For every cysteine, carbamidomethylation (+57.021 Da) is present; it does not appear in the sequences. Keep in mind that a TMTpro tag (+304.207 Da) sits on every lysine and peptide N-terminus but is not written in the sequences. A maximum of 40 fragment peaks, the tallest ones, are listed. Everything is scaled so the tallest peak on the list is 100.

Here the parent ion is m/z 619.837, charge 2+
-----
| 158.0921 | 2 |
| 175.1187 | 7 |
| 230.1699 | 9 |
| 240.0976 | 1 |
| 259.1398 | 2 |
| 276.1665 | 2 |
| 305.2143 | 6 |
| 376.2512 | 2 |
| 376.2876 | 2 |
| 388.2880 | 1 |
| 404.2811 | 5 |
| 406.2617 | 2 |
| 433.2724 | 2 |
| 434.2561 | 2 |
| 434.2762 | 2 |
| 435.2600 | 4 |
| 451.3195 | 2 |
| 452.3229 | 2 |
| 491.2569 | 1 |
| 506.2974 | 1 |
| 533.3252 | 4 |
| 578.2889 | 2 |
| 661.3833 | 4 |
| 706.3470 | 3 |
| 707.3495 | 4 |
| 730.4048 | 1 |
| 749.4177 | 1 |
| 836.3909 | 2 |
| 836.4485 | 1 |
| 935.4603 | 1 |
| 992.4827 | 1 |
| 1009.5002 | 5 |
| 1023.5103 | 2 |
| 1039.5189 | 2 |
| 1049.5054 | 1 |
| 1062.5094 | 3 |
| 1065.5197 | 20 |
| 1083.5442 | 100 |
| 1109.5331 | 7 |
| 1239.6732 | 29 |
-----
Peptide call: VEQSSQTR
Estimated confidence: fairly high
Elemental formula: C44[13C]7H88N14[15N]2O19
Calculated mass: 1237.6587 Da
Cleavages seen: 6 of 7
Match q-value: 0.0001
Protein's organism: Mus musculus
Order taken from the database: S5-Q6
Peak assignments:
ion	m/z
y1	175.1187
y2	276.1665
y4	491.2569
y5	578.2889
y6	706.3470
b1	404.2811
b2	533.3252
b3	661.3833
y1-NH3	158.0921
y2-NH3	259.1398
b4-H2O	730.4048
a1	376.2876
whole tag	305.2143

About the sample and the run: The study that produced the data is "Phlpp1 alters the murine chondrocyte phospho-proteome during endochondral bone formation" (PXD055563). Taxonomy: Mus musculus. Conditions of this sample: material: chondrocytes; extract: total protein (unenriched); fraction: 04. The proteins underwent trypsin digestion. These spectra were measured on Orbitrap Fusion Lumos.